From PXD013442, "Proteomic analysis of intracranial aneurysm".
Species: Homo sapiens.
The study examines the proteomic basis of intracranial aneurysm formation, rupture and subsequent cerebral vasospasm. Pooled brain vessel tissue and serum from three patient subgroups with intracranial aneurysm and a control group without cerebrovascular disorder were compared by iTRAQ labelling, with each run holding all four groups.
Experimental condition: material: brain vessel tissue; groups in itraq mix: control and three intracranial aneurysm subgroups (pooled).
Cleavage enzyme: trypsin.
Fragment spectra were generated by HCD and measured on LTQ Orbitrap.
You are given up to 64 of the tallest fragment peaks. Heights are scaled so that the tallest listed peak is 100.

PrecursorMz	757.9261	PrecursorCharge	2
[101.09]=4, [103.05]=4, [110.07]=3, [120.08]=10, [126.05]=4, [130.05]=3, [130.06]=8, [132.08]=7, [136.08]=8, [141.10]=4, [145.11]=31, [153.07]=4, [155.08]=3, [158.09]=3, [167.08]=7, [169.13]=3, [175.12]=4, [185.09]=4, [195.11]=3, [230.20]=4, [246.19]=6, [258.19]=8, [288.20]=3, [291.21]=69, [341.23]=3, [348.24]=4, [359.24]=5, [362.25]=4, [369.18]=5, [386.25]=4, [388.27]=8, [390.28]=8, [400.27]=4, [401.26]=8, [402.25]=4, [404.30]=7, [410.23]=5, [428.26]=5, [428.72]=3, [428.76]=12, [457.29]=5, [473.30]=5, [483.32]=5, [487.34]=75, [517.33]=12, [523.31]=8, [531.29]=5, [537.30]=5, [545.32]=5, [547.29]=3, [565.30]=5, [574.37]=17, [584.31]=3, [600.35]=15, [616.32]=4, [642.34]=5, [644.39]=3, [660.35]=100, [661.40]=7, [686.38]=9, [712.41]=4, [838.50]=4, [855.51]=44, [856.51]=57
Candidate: (+144.10)-ITWDPPSSPVK(+144.10) [high]
Chemical formula: C65[13C]6H111N15[15N]2O19; Calculated mass: 1513.8384 Da; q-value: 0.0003; Source protein: Collagen alpha-1(XIV) chain (COL14A1, Q05707); Residues the ladder does not order: none
Annotation: 145.11: whole tag; 167.08: int. PS-H2O; 185.09: int. PS; 195.11: int. PP; 230.20: a1; 258.19: b1; 291.21: y1; 341.23: b2-H2O; 359.24: b2; 369.18: int. PPSS; 390.28: y2; 428.26: y7++; 487.34: y3; 517.33: a3; 545.32: b3; 565.30: int. PPSSPV; 574.37: y4; 642.34: b4-H2O; 660.35: b4; 661.40: y5; 855.51: y7